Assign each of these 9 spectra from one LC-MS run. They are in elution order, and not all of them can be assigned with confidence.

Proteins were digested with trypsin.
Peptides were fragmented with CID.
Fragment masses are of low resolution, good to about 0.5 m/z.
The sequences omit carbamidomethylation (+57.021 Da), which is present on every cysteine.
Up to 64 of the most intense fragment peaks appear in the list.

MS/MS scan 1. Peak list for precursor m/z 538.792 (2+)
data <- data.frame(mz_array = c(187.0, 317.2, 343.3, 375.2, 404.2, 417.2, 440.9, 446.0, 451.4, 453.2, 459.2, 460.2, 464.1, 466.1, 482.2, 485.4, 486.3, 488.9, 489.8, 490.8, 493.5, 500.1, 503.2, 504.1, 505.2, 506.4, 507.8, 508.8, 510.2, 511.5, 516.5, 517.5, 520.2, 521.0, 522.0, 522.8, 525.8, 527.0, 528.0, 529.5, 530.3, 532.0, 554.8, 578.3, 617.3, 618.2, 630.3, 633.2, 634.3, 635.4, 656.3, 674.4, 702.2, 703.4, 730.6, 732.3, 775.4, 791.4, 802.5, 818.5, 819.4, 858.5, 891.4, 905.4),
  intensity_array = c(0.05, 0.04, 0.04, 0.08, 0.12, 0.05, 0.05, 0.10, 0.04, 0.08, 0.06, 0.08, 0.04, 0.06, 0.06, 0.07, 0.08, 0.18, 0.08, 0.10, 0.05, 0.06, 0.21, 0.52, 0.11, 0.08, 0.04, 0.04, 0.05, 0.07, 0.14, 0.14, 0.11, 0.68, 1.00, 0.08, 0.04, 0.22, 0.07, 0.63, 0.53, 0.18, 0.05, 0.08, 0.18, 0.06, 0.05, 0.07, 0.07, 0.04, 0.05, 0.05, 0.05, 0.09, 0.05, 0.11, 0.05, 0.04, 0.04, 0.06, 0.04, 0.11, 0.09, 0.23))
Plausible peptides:
1. AM[+15.9949]QLIESIR (good, 85%)
Fragment ions: 375.2 [y3], 460.2 [b4], 486.3 [y4-H2O], 503.2 [y8++], 504.1 [y4], 505.2 [y4 isotope], 529.5 [precursor-H2O++], 617.3 [y5], 618.2 [y5 isotope], 674.4 [a6], 702.2 [b6], 858.5 [y7]

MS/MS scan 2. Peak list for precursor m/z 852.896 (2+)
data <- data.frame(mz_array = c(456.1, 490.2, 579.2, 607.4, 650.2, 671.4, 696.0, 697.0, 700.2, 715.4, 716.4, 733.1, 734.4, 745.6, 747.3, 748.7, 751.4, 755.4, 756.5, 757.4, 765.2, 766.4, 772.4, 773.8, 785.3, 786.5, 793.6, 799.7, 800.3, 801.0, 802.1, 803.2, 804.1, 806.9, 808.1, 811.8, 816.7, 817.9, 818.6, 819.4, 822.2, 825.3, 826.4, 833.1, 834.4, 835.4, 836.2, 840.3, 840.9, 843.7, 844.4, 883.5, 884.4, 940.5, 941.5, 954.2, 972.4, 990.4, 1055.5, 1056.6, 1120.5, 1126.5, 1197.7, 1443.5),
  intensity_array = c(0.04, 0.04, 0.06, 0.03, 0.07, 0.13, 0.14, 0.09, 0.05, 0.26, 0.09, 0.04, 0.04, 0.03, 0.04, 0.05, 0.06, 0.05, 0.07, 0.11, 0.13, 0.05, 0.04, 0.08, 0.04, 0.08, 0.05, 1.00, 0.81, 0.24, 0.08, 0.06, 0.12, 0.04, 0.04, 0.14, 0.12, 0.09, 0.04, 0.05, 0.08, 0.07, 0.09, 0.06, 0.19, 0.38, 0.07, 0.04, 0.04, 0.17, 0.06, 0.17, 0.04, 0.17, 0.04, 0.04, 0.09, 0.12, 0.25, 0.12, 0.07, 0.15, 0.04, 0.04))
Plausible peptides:
1. SAFDSAAN[+0.9840]GPAPNIESR (firm, 99%)
Fragment ions: 490.2 [b5-H2O], 579.2 [b6], 650.2 [b7], 715.4 [y6], 716.4 [y6 isotope], 747.3 [b8-H2O], 765.2 [b8 or y15-H2O++], 773.8 [y15++], 786.5 [y7], 800.3 [y16-H2O++], 822.2 [b9], 883.5 [y8], 884.4 [y8 isotope], 940.5 [y9], 941.5 [y9 isotope], 972.4 [b11-H2O], 990.4 [b11], 1055.5 [y10], 1056.6 [y10 isotope], 1126.5 [y11], 1197.7 [y12]

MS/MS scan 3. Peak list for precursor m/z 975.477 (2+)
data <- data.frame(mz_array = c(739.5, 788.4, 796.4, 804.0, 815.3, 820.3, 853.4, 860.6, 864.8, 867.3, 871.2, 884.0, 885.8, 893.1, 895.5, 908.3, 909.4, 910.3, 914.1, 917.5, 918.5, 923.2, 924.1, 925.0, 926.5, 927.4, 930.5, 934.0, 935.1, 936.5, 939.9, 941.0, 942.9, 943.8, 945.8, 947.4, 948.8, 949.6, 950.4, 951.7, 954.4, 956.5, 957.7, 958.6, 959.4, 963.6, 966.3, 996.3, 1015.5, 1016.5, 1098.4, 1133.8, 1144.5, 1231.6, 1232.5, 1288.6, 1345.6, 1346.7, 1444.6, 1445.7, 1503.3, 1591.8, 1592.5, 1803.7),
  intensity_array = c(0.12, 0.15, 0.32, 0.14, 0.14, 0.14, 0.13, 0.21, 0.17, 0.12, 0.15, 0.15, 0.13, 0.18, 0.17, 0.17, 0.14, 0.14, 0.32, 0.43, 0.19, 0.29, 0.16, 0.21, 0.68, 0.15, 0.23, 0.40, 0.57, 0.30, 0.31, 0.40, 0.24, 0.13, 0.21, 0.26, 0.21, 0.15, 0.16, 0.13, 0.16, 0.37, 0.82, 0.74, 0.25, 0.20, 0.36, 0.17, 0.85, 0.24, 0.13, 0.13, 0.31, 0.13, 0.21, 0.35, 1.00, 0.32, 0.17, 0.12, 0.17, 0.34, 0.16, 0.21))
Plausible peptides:
1. STAVFVGGSEPWEDELVK (firm, 99%)
Fragment ions: 788.4 [b9-H2O], 796.4 [y14++], 917.5 [b10-H2O], 918.5 [y7], 966.3 [precursor-H2O++], 1015.5 [y8], 1016.5 [y8 isotope], 1144.5 [y9], 1231.6 [y10], 1288.6 [y11], 1345.6 [y12], 1346.7 [y12 isotope], 1444.6 [y13 or b14-H2O], 1591.8 [y14], 1803.7 [b17]

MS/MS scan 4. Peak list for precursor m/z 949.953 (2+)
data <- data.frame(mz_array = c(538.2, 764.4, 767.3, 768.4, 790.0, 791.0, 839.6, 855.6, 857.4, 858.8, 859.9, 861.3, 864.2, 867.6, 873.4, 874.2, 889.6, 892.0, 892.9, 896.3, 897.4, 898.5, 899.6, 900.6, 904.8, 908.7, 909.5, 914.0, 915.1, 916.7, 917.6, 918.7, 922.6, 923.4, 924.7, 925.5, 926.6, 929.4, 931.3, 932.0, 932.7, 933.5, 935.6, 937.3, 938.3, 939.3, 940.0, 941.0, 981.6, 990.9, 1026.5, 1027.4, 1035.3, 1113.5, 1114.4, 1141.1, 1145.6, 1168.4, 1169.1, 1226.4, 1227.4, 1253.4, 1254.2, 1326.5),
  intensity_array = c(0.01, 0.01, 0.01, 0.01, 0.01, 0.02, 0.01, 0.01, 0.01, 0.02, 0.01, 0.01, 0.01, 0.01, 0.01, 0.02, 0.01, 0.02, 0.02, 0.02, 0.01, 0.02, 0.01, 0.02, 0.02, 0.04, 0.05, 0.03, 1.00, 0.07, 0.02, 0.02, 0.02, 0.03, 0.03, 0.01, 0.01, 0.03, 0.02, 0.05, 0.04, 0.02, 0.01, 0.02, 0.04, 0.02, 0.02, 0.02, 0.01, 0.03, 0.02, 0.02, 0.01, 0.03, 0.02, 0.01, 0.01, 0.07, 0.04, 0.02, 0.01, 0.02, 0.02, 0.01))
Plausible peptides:
1. STGVDLVLSCVDNYEAR via the M+1 peak (fair, 70%)
Fragment ions: 1026.5 [y8], 1027.4 [y8 isotope]

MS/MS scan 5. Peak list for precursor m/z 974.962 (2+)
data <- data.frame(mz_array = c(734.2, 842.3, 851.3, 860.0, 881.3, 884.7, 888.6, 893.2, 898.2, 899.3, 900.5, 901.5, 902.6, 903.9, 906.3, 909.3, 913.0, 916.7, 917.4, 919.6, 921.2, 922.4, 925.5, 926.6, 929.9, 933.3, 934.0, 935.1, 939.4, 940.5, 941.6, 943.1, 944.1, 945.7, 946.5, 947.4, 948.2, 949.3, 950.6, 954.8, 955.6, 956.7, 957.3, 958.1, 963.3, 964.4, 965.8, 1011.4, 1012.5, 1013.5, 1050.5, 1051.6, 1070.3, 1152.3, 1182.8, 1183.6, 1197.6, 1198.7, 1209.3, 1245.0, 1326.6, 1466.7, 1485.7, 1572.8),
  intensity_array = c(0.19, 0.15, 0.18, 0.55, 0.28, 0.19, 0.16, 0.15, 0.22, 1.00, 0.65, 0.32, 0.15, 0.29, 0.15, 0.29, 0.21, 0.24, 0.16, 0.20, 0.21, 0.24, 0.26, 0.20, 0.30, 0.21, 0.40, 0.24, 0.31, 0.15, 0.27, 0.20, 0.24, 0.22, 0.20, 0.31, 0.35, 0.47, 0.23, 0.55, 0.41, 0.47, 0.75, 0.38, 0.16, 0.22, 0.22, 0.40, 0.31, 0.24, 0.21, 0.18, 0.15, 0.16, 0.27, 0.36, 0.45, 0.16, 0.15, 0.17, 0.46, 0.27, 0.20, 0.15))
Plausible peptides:
1. TEFSGTEFTNFLEVAEK (good, 90%)
Fragment ions: 734.2 [b7-H2O], 860.0 [y15++], 881.3 [b8-H2O], 899.3 [b8], 900.5 [b8 isotope], 949.3 [y8], 965.8 [precursor-H2O++], 1050.5 [y9], 1051.6 [y9 isotope], 1197.6 [y10], 1198.7 [y10 isotope], 1326.6 [y11], 1466.7 [y13-H2O], 1485.7 [b13-H2O]

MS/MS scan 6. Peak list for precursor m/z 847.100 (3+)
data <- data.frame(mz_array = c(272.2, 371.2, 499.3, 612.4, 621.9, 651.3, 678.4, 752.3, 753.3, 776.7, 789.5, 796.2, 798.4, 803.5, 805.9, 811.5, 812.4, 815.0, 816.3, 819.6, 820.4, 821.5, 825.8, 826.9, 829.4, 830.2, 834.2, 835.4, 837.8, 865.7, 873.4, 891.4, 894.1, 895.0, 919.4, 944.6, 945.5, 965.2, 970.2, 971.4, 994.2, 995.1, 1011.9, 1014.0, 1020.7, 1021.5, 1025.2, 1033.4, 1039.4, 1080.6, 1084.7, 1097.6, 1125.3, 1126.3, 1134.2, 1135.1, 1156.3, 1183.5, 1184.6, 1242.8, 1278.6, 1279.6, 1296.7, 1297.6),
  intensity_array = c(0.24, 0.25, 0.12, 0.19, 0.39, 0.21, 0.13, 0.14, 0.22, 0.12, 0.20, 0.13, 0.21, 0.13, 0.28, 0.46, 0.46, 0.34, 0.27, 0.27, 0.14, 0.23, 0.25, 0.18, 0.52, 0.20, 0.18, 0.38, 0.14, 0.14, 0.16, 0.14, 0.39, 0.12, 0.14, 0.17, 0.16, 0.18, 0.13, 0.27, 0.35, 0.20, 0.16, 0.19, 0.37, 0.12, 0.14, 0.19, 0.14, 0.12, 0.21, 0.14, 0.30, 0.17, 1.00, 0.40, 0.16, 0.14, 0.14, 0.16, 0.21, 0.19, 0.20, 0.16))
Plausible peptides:
1. AFYGLVTGTEGSLPEFEQLQVPR via the M+1 peak (tentative, 50%)
2. AFYGIVTGTEGSLPEFEQLQVPR via the M+1 peak (tentative, 50%)
Fragment ions (top candidate): 272.2 [y2], 371.2 [y3], 499.3 [y4], 612.4 [y5], 621.9 [y10++], 651.3 [b6], 678.4 [y11++], 752.3 [b7], 815.0 [y14++], 835.4 [b16++], 865.7 [y15++], 894.1 [y16++], 944.6 [y17++], 994.2 [y18++], 1020.7 [b19++], 1039.4 [b10], 1084.7 [b20++], 1125.3 [b21-H2O++], 1134.2 [b21++], 1183.5 [b12], 1242.8 [y10], 1278.6 [b13-H2O], 1279.6 [b13-H2O isotope], 1296.7 [b13], 1297.6 [b13 isotope]

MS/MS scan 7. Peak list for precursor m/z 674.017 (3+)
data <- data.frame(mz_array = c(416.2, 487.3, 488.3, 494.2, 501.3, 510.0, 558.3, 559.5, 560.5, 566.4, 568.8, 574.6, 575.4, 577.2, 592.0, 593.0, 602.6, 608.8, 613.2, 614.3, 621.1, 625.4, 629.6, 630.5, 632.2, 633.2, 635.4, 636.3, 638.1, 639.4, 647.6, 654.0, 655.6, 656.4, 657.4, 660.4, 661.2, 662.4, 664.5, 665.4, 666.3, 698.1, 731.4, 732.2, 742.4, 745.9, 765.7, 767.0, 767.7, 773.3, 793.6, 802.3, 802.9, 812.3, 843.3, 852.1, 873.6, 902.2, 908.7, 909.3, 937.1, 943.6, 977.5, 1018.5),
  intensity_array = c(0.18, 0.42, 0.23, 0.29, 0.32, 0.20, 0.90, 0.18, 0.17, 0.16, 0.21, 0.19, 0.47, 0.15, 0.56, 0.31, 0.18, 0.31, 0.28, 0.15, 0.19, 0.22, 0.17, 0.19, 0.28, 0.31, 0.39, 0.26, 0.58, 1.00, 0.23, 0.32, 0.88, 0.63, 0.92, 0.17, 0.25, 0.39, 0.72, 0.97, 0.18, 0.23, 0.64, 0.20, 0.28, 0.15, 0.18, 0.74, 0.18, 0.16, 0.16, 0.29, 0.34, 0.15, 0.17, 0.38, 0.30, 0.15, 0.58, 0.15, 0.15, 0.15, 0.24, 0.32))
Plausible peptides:
1. NPDFNHYLFEALAAVIGK via the M+1 peak (firm, 99%)
Fragment ions: 416.2 [y4], 487.3 [y5], 510.0 [y10++], 558.3 [y6], 559.5 [y6 isotope], 574.6 [b9++], 639.4 [b10++], 731.4 [b12++], 742.4 [y8], 767.0 [b13++], 802.3 [b14++], 852.1 [b15++], 908.7 [b16++], 937.1 [b17++], 1018.5 [y10]

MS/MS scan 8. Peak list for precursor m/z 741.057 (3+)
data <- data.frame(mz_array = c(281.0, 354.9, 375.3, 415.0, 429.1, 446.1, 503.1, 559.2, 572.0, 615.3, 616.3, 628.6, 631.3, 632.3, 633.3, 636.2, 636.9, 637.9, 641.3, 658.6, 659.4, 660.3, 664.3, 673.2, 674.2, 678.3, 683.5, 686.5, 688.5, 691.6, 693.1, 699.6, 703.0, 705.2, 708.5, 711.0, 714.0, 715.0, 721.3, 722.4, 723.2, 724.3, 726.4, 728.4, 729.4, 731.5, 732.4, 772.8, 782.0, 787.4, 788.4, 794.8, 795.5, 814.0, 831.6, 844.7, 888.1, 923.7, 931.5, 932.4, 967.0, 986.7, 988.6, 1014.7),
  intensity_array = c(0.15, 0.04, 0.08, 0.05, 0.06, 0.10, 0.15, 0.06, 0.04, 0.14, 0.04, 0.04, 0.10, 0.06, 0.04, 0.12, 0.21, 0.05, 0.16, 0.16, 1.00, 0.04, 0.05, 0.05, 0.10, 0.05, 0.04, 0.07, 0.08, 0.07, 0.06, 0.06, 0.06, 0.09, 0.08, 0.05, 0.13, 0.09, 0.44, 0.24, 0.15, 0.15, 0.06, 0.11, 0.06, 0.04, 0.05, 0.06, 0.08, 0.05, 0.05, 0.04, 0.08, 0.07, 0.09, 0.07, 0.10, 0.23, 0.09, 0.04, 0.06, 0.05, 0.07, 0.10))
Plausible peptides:
1. APADYLPLFETAGSEVLASLR via the M+1 peak (good, 90%)
Fragment ions: 375.3 [y3], 446.1 [y4], 631.3 [b6], 632.3 [b6 isotope], 641.3 [y6-NH3], 658.6 [y6], 674.2 [b13++], 708.5 [b14-H2O++], 728.4 [b7], 729.4 [b7 isotope], 782.0 [b15++], 787.4 [y7], 795.5 [y15++], 831.6 [b16++], 888.1 [b17++], 923.7 [b18++], 931.5 [y9], 932.4 [y9 isotope], 967.0 [b19++], 988.6 [b9], 1014.7 [b20-H2O++]

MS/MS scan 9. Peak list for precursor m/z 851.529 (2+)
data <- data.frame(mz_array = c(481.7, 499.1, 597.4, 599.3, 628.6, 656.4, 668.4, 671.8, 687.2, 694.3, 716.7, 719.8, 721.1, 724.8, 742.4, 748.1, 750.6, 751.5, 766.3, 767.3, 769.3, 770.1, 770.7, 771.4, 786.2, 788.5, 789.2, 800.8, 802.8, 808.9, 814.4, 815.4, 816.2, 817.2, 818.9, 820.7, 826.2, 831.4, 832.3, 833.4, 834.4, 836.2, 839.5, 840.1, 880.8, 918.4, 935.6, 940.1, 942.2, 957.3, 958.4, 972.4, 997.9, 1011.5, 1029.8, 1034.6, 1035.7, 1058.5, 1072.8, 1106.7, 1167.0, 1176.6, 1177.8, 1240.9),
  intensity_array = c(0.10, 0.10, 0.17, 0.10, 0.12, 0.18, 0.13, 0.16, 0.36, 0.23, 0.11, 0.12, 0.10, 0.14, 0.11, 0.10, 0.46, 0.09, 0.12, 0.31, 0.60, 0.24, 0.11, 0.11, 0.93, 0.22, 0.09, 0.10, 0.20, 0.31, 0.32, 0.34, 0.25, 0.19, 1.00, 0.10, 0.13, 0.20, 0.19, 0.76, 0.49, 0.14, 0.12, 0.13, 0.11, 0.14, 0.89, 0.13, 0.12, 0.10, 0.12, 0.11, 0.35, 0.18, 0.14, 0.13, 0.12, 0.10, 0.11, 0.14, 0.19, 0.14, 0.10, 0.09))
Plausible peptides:
1. LAGQEPLLLVAAPLLAL (tentative, 60%)
Fragment ions: 499.1 [b5], 597.4 [y6], 668.4 [y7], 767.3 [y8], 935.6 [b9], 1034.6 [b10], 1106.7 [y11], 1176.6 [b12], 1177.8 [b12 isotope]